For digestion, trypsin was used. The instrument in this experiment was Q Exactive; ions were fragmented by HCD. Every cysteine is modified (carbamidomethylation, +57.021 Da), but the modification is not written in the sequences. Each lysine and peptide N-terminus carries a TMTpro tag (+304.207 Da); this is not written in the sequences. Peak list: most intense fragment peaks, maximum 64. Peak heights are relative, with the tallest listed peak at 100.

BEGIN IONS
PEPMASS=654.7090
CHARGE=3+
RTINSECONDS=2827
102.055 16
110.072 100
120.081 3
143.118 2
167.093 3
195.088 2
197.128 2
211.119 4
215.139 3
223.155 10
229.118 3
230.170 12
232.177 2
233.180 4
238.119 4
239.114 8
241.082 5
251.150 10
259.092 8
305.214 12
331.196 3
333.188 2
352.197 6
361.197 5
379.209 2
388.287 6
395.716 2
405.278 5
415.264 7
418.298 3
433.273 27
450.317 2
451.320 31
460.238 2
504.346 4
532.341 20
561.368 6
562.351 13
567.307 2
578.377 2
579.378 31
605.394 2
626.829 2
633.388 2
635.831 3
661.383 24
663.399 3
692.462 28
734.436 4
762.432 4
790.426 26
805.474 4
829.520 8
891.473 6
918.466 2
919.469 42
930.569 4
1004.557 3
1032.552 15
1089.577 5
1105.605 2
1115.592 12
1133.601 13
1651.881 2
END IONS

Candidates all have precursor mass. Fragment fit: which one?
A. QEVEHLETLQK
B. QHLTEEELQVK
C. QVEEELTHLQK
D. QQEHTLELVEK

C. Counting the matched b and y ions gives 7 for A, 2 for B, 14 for C and 2 for D.

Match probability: 99%
Peak assignments:
* 451.320 = y1
* 579.378 = y2
* 692.462 = y3
* 829.520 = y4
* 415.264 = y4^2
* 930.569 = y5
* 433.273 = b1
* 532.341 = b2
* 661.383 = b3
* 790.426 = b4
* 919.469 = b5
* 1032.552 = b6
* 1133.601 = b7
* 635.831 = b8^2
* 561.368 = y2-18
* 562.351 = y2-17
* 1115.592 = b7-18
* 626.829 = b8-18^2
* 405.278 = a1
* 504.346 = a2
* 633.388 = a3
* 762.432 = a4
* 891.473 = a5
* 1004.557 = a6
* 1105.605 = a7
* 197.128 = int. LT-18
* 211.119 = int. TH-28
* 215.139 = int. LT
* 223.155 = int. HL-28
* 229.118 = int. VE
* 239.114 = int. TH
* 241.082 = int. EE-18
* 251.150 = int. HL
* 259.092 = int. EE
* 352.197 = int. LTH
* 379.209 = int. HLQ
* 102.055 = imm E
* 110.072 = imm H
* 305.214 = whole tag